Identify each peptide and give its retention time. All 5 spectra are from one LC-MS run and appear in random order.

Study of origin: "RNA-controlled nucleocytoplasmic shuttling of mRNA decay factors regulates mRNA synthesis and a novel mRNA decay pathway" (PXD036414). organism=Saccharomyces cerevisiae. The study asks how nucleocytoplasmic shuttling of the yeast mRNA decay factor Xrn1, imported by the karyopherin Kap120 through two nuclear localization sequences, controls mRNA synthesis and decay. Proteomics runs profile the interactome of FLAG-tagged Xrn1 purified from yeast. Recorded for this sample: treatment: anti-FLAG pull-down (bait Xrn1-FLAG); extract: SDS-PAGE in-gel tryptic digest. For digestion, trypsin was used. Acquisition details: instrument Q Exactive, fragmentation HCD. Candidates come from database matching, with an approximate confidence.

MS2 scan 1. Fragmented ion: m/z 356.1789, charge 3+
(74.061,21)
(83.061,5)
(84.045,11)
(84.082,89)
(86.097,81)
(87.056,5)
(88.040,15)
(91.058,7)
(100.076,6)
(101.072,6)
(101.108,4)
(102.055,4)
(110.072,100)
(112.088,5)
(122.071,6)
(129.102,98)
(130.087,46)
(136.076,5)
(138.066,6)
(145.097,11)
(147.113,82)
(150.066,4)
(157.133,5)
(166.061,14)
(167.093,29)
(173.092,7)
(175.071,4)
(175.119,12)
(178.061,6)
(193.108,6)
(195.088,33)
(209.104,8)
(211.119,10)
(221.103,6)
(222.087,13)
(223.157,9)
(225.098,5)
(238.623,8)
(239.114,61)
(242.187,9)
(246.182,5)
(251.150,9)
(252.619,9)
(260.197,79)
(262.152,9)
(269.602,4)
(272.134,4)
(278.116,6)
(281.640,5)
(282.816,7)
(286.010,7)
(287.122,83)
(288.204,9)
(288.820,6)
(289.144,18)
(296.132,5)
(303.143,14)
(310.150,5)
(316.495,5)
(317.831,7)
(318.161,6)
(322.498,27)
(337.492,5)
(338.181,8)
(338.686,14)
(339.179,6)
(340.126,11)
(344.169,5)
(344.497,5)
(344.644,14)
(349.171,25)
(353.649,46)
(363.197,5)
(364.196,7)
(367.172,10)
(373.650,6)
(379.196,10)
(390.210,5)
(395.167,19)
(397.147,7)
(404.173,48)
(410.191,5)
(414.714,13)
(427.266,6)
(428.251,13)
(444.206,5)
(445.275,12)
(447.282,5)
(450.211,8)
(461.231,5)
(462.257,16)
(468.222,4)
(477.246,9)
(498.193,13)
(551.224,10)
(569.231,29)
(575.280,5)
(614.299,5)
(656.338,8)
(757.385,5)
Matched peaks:
y1+ +K 147.113
y1++ 74.061
y2+ +I 260.197
y4+ +SD 462.257
y6+ +GH 656.338
y7+ +T 757.385
y7++ 379.196
y8++ +A 414.714
y9+++ +H 322.498
b2+ +TH 239.114
b3+ +A 310.150
b5+ +TG 468.222
b6++ +H 303.143
b8++ +SD 404.173
y1-H2O+ 129.102
y1-NH3+ 130.087
y2-H2O+ 242.187
b2-H2O+ 221.103
b5-H2O+ 450.211
b8-H2O++ 395.167
a2+ 211.119
int(HSD) 340.126
int(HATG) 367.172
int(GHSD) 397.147
Imm-K-NH3 84.082
Imm-L/I 86.097
Imm-D 88.040
Imm-K 101.108
Imm-H 110.072
Peptide candidates:
#1 THATGHSDIK (0.90)
Retention time: 41.7 min

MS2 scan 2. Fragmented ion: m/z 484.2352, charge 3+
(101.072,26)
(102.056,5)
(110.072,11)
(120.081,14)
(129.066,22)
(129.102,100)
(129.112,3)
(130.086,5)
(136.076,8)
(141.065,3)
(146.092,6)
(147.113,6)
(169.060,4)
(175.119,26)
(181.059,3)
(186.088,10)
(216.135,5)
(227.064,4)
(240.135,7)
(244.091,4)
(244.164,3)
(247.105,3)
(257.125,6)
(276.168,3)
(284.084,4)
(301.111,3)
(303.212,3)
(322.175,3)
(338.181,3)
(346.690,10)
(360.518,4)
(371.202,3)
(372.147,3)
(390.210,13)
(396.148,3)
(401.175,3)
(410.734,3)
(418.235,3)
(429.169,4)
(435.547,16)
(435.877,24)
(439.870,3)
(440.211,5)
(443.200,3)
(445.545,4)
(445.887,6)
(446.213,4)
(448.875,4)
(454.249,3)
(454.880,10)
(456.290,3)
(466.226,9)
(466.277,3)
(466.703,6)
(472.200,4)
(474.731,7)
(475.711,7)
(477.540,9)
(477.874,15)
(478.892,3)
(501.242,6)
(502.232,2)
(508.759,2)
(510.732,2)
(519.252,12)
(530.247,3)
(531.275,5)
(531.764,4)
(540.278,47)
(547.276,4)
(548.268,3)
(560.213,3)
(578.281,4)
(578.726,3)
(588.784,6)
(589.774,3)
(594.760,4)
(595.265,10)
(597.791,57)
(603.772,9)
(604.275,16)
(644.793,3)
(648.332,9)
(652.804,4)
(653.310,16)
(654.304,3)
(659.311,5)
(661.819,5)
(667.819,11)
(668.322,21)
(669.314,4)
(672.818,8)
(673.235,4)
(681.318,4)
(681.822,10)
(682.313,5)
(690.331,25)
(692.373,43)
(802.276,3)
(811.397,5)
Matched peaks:
y1+ +R 175.119
y2+ +K 303.212
y3+ +Y 466.277
y5+ +PE 692.373
y5++ 346.690
y6++ +K 410.734
y7++ +S 454.249
y9++ +N[+0.9840]G 540.278
y10++ +D 597.791
y11++ +Q 661.819
y12++ +G 690.331
b2+ +AG 129.066
b3+ +Q 257.125
b4+ +D 372.147
y5-NH3++ 338.181
y9-H2O++ 531.275
y9-NH3++ 531.764
y10-H2O++ 588.784
y11-NH3++ 653.310
y12-NH3++ 681.822
a2+ 101.072
Imm-E 102.056
Imm-Y 136.076
Peptide candidates:
#1 AGQDN[+0.9840]GSKPEYKR (0.95)
Retention time: 44.8 min

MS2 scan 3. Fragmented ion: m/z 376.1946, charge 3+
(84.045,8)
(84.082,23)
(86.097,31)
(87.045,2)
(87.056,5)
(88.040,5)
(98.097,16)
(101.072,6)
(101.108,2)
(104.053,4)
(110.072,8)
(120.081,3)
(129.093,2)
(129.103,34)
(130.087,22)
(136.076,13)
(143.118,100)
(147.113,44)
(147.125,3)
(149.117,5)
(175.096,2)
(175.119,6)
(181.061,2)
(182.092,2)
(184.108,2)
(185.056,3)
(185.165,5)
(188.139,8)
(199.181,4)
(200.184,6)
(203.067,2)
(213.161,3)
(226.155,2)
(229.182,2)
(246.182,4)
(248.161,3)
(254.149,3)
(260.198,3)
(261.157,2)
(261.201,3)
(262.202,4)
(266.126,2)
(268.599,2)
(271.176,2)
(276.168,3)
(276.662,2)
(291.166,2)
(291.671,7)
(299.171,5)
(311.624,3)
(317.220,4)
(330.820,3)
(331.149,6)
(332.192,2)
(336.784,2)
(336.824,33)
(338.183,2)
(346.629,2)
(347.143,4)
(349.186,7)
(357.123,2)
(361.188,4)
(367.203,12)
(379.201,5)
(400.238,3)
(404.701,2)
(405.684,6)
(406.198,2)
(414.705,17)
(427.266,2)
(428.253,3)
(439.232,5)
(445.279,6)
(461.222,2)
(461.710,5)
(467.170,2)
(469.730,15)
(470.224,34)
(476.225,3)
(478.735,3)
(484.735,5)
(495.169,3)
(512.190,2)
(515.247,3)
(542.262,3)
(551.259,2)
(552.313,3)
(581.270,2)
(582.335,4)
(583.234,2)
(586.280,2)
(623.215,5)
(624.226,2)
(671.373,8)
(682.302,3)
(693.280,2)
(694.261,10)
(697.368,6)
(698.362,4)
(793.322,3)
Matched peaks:
y1+ +K 147.113
y2+ +V 246.182
y3+ +A 317.220
y4+ +Q 445.279
y5+ +H 582.335
y5++ 291.671
y6+ +D 697.368
y6++ 349.186
y7++ +M 414.705
y8++ +Q 478.735
b2+ +[+57.0215]-LQ 299.171
b5+ +MDH 682.302
b6++ +Q 405.684
y1-H2O+ 129.103
y1-NH3+ 130.087
y4-H2O+ 427.266
y4-NH3+ 428.253
y7-NH3++ 406.198
y8-H2O++ 469.730
y8-NH3++ 470.224
b6-NH3+ 793.322
a1+ 143.118
a2+ 271.176
int(HQ) 266.126
int(QMDH) 512.190
Imm-Q-NH3 84.045
Imm-K-NH3 84.082
Imm-L/I 86.097
Imm-D 88.040
Imm-Q 101.072
Imm-K 101.108
Imm-M 104.053
Imm-H 110.072
Peptide candidates:
#1 [+57.0215]-LQMDHQAVK (0.90)
Retention time: 54.2 min

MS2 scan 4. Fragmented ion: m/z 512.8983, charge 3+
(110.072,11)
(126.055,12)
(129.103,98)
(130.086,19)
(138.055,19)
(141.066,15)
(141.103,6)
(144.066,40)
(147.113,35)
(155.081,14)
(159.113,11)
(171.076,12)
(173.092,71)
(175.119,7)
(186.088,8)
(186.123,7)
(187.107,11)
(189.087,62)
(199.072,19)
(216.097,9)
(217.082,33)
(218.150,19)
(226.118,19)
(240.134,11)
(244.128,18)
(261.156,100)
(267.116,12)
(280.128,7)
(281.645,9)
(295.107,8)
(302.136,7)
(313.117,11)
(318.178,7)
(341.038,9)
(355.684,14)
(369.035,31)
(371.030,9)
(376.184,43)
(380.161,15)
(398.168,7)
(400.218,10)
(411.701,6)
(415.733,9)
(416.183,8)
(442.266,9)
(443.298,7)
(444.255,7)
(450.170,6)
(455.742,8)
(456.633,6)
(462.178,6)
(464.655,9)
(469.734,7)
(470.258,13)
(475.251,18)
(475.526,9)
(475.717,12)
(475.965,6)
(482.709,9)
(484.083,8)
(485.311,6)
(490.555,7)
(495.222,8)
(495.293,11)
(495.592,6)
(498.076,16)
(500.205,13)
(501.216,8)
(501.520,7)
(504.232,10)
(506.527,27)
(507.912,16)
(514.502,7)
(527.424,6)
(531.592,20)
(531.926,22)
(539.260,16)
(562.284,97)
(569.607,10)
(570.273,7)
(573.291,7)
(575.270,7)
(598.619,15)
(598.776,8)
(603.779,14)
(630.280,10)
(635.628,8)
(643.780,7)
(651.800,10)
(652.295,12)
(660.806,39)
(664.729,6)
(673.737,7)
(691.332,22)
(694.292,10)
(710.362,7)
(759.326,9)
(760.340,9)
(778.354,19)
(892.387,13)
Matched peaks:
y1+ +K 147.113
y2+ +N 261.156
y3+ +D 376.184
y4+ +V 475.251
y5+ +S 562.284
y5++ 281.645
y6+ +E 691.332
y7+ +S 778.354
y8+ +N 892.387
y9++ +K[+57.0215] 539.260
y10++ +E 603.779
y11++ +N 660.806
b2+ +DT 217.082
b6+ 759.326
b6++ 380.161
y1-H2O+ 129.103
y1-NH3+ 130.086
y2-NH3+ 244.128
y7-H2O+ 760.340
y11-H2O++ 651.800
y11-NH3++ 652.295
b2-H2O+ 199.072
b3-H2O+ 313.117
a2+ 189.087
int(SVD) 302.136
Peptide candidates:
#1 DTNEK[+57.0215]NSESVDNK (0.85)
Retention time: 44.1 min

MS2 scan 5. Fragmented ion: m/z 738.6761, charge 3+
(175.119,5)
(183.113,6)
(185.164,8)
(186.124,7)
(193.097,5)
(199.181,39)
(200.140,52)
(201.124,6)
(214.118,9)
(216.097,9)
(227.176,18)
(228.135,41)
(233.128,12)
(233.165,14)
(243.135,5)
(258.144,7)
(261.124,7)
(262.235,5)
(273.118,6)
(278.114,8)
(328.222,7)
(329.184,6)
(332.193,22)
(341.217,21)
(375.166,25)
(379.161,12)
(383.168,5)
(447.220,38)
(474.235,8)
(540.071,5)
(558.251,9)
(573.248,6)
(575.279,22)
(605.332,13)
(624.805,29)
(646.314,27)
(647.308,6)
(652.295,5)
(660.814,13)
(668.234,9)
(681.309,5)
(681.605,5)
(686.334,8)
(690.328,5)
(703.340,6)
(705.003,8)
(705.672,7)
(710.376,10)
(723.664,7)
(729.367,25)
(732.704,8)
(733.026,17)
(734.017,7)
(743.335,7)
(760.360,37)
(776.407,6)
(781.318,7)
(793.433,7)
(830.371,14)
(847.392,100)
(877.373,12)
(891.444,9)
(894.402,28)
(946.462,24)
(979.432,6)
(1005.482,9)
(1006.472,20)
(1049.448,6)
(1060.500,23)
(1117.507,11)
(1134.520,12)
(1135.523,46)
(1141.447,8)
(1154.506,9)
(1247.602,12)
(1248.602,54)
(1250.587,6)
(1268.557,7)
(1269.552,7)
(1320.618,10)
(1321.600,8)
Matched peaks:
y3+ +GQK 332.193
y4+ +N[+0.9840] 447.220
y5+ +Q 575.279
y6+ +A 646.314
y7+ +N 760.360
y8+ +S 847.392
y9+ +V 946.462
y10+ +N 1060.500
y12+ +PY 1320.618
y12++ 660.814
b2+ +LI 227.176
b3+ +T 328.222
b5+ +NY 605.332
b7+ +C[+57.0215]E 894.402
b9+ +PY 1154.506
b10+ +N 1268.557
y2-NH3+ 258.144
y5-NH3+ 558.251
y7-NH3+ 743.335
y8-NH3+ 830.371
y12-NH3++ 652.295
b7-NH3+ 877.373
a2+ 199.181
int(NV-CO) 186.124
int(NV) 214.118
int(TN) 216.097
int(PY-CO) 233.128
int(PY) 261.124
int(SNA) 273.118
int(NY) 278.114
int(ITN) 329.184
int(PYN) 375.166
int(TNY) 379.161
int(PYNV) 474.235
b10+ M+1 1269.552
Peptide candidates:
#1 LITNYC[+57.0215]EPYNVSNAQN[+0.9840]GQK (0.99)
Retention time: 78.0 min